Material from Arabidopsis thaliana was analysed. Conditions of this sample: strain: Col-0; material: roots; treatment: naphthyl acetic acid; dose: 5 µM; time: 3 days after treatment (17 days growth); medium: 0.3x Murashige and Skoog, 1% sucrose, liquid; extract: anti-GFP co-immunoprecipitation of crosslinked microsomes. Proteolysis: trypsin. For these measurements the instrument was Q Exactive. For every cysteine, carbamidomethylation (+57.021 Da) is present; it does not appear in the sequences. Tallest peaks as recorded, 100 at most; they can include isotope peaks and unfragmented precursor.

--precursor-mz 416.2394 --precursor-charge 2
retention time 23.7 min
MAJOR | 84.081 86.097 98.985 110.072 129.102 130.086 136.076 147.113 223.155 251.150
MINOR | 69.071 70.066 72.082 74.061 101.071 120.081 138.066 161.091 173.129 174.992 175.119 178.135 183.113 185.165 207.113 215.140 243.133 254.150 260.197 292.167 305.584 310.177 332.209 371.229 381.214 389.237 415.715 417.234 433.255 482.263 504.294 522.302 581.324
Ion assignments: 147.113 y1; 310.177 y2; 381.214 y3; 482.263 y4; 581.324 y5; 251.150 b2; 522.302 b5; 129.102 y1-H2O; 130.086 y1-NH3; 292.167 y2-H2O; 332.209 b3-H2O; 433.255 b4-H2O; 504.294 b5-H2O; 223.155 a2; 72.082 Imm-V; 74.061 Imm-T; 84.081 Imm-K-NH3; 86.097 Imm-L/I; 110.072 Imm-H; 136.076 Imm-Y
What it could be:
* HLVTAYK | 99%
PTMs: none; Calculated monoisotopic mass: 830.4650 Da; Share of listed intensity explained: 77%; Cleavages seen: 5 of 6; Stretches of unproven order: H1-L2